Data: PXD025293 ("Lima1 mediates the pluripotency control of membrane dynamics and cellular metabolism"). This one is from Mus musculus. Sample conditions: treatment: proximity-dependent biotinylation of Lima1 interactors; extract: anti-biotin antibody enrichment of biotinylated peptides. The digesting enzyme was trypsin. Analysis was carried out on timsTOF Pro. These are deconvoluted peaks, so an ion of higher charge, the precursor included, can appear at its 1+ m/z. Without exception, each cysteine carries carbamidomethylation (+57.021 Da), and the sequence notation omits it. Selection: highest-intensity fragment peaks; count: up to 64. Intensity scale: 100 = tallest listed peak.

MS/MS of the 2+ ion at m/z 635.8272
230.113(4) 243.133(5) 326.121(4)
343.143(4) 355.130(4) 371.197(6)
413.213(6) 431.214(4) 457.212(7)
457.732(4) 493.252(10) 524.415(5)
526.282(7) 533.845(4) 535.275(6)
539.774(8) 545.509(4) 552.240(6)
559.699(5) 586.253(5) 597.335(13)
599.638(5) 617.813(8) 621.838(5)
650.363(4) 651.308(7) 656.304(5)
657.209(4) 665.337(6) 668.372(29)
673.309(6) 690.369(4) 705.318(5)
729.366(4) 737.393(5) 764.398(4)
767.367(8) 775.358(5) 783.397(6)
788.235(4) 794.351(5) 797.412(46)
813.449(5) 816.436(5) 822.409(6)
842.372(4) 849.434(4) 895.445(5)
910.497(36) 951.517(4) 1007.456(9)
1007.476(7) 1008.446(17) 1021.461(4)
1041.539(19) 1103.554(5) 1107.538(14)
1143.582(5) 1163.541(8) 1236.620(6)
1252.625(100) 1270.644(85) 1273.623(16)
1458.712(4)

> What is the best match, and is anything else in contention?
#1 QTMIEAHVDVK (99%)

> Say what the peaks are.
b2 230.11
b3-H2O 343.14
b4-NH3 457.21
b5-NH3 586.25
y5 597.34
y6-H2O 650.36
b6-H2O 656.30
y6 668.37
b7-NH3 794.35
y7 797.41
y8 910.50
b9-H2O 1007.46
b9-NH3 1008.45
y9 1041.54
parent 1270.64

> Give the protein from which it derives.
Small ribosomal subunit protein eS1 (Rps3a, P97351), residues 118 to 128 (other genes whose proteins hold it: 1).

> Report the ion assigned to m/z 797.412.
m/z 797.412 is due to y7, that is, the last 7 residues (EAHVDVK), charge 1+.

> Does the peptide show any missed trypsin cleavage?
No.